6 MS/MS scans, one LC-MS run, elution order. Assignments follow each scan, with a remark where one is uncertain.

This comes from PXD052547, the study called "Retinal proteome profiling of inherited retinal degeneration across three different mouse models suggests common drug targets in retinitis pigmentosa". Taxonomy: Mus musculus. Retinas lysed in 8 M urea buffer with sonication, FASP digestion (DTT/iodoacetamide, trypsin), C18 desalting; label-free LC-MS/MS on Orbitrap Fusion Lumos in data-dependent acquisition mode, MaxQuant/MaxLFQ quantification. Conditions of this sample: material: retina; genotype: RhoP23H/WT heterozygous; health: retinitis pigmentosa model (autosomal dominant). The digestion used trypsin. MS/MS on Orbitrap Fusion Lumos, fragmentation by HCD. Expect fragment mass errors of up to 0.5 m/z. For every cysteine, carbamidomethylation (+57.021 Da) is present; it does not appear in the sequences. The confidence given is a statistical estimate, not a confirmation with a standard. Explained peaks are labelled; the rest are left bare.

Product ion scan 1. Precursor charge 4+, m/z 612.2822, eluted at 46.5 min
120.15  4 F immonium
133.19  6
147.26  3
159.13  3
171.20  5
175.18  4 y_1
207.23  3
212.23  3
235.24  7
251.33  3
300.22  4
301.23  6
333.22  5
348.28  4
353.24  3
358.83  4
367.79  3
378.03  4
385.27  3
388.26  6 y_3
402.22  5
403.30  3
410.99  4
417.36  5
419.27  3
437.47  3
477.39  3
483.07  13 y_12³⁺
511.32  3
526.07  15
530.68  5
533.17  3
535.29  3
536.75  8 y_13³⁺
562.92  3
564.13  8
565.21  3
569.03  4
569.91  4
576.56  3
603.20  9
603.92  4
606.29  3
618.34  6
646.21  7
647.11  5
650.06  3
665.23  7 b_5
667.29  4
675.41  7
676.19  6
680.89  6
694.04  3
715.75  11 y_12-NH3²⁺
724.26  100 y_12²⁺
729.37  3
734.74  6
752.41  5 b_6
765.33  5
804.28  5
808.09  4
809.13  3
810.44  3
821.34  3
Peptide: RMEFTSSCPNVSERNFDNVR selected as M+1 (uncertain); else RMEFTSSCPN[Deamidated]VSERNFDNVR (outside chance); else RMEFTSSCPNVSERN[Deamidated]FDNVR (outside chance)

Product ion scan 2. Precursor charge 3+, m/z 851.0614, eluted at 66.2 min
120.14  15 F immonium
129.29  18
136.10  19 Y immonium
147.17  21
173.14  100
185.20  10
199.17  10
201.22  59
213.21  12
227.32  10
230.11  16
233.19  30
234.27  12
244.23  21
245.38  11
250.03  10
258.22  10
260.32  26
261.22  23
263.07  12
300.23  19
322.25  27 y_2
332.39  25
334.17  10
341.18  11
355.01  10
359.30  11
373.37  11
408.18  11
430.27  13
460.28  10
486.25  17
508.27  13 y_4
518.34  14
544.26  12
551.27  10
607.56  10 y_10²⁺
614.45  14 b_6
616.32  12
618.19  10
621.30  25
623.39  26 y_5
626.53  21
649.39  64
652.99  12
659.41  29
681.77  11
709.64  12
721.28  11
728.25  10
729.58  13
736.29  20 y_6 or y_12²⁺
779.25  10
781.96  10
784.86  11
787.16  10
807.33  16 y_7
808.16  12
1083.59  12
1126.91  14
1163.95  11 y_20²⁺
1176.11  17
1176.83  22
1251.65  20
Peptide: KPALGFYDTSEENYQ[Deamidated]ALDADFR (outside chance); else KPALGFYDTSEENYQALDADFR selected as M+1 (outside chance); else KPALGFYDTSEEN[Deamidated]YQALDADFR (outside chance)

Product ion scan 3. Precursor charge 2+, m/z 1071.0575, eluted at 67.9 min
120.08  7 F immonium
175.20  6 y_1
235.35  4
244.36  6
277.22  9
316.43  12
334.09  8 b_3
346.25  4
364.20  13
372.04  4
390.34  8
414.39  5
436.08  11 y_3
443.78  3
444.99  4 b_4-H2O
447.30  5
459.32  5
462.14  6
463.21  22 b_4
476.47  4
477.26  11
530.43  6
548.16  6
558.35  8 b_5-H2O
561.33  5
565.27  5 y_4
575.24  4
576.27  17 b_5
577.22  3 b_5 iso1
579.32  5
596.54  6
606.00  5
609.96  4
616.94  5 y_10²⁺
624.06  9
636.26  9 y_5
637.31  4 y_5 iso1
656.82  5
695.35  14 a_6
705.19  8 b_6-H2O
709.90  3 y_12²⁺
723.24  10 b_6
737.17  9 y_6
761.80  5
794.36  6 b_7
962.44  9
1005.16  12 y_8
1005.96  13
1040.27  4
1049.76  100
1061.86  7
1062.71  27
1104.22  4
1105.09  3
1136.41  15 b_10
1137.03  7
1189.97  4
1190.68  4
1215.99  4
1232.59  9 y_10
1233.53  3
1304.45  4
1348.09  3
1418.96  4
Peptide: VSFELFADKVPK[Carbamyl]TAENFR (favoured); else VSFELFADK[Carbamyl]VPKTAENFR (outside chance)
The doubt is over which residue is modified.

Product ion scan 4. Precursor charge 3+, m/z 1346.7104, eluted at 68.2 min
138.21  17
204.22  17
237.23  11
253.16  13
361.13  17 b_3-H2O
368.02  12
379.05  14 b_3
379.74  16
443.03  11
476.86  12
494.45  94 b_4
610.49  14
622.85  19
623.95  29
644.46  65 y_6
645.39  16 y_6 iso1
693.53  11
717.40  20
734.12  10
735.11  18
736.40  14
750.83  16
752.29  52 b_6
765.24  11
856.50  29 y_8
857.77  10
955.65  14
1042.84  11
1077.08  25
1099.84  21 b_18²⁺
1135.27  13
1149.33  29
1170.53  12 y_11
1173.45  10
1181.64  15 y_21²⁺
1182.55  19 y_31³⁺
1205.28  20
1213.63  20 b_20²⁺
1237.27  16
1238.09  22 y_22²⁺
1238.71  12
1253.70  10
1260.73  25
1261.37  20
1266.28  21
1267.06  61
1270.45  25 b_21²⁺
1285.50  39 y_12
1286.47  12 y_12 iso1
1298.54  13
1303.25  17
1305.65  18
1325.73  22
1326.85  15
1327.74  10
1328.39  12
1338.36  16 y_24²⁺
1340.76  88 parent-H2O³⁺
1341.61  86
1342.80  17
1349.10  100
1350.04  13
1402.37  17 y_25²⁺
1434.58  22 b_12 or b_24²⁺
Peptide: KLHDEEIQELQAQ[Deamidated]IQEQHVQIDVDVSKPDLTAALR (outside chance); else KLHDEEIQELQAQIQEQHVQIDVDVSKPDLTAALR selected as M+1 (outside chance); else KLHDEEIQELQAQIQEQ[Deamidated]HVQIDVDVSKPDLTAALR (outside chance); else KLHDEEIQELQAQIQ[Deamidated]EQHVQIDVDVSKPDLTAALR (outside chance)

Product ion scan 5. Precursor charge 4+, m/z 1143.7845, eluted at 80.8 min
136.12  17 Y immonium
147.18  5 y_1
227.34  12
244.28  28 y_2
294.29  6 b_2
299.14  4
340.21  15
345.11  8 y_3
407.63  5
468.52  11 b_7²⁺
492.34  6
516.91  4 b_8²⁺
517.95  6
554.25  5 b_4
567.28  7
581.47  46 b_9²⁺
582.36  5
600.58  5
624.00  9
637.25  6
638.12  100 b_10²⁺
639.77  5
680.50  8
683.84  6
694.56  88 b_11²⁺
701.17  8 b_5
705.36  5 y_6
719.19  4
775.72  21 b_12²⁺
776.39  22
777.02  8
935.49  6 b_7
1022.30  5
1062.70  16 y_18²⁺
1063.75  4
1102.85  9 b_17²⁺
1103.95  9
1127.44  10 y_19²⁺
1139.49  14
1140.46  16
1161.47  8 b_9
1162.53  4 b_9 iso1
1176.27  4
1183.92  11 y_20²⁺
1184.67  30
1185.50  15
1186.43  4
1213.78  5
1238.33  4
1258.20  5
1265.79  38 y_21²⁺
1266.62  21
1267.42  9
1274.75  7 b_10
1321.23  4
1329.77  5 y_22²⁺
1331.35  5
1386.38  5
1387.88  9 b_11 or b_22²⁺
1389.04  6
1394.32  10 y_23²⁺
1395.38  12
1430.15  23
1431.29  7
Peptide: RHPYFYAPELLYYAEQYNEILTQCCAEADKESCLTPK selected as M+1 (uncertain); else RHPYFYAPELLYYAEQYN[Deamidated]EILTQCCAEADKESCLTPK (outside chance); else RHPYFYAPELLYYAEQYNEILTQ[Deamidated]CCAEADKESCLTPK (outside chance); else RHPYFYAPELLYYAEQ[Deamidated]YNEILTQCCAEADKESCLTPK (outside chance)

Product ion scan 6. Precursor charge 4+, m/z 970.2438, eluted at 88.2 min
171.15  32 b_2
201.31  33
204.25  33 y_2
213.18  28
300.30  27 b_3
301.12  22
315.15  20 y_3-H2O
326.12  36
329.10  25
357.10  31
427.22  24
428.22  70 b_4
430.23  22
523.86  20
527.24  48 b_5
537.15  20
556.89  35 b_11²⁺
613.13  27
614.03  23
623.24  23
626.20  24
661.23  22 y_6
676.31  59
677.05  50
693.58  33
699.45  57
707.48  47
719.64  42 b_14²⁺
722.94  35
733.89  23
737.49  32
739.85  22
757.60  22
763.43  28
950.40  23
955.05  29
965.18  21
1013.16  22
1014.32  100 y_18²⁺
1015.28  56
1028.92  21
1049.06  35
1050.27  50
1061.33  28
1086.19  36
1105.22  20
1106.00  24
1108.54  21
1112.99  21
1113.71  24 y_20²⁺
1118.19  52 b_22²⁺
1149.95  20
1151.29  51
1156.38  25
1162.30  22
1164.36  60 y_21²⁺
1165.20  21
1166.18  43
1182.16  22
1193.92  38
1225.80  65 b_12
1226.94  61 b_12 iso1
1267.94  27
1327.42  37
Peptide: VAEQVGIDKGDIPDLTQAPSSLMETLEQHLNTLEGK selected as M+1 (favoured); else VAEQVGIDKGDIPDLTQAPSSLMETLEQ[Deamidated]HLNTLEGK (outside chance); else VAEQVGIDKGDIPDLTQ[Deamidated]APSSLMETLEQHLNTLEGK (outside chance)